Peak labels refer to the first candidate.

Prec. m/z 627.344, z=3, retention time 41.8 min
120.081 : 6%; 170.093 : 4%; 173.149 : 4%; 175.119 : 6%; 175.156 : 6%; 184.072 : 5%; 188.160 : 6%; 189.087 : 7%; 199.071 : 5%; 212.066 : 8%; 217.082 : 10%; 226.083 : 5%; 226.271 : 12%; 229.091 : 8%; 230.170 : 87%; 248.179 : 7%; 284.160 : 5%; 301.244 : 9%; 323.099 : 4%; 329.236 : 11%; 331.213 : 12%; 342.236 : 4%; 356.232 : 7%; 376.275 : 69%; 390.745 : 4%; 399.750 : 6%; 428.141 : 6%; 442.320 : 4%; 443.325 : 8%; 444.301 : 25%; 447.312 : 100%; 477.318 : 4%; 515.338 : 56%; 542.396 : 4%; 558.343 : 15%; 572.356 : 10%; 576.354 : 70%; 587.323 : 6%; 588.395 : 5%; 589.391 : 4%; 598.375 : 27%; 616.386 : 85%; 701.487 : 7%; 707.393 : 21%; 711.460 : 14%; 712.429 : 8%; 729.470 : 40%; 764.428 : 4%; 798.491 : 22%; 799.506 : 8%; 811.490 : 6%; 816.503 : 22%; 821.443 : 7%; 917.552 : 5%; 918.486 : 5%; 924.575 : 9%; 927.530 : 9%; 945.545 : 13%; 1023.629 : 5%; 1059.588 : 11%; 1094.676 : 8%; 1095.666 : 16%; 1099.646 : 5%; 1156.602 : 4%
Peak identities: 376.275 y1 +K[TMT6plex], 447.312 y2 +A, 576.354 y3 +E, 707.393 y4 +M, 821.443 y5 +N, 444.301 b2 +[TMT6plex]-TL, 515.338 b3 +A, 616.386 b4 +T, 729.470 b5 +L, 816.503 b6 +S, 945.545 b7 +E, 1059.588 b8 +N, 558.343 y3-H2O, 598.375 b4-H2O, 711.460 b5-H2O, 798.491 b6-H2O, 927.530 b7-H2O, 1156.602 b9-NH3, 588.395 a4, 917.552 a7, 189.087 SE-CO internal, 199.071 SE-H2O internal, 217.082 SE internal, 229.091 NN internal, 230.170 cleaved tag
Ranked matches: {"[TMT6plex]-TLATLSENNMEAK[TMT6plex]": 0.99}
Molecular formula: C74[13C]8H140N18[15N]2O27S
Intensity explained: 74%
Cleavages seen: 11 of 12
Neutral mass: 1879.010 Da
Order not shown by the fragments: T1-L2

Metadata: The sample derives from Homo sapiens. The proteins underwent trypsin digestion. Precursors were fragmented using HCD; instrument: Orbitrap Fusion.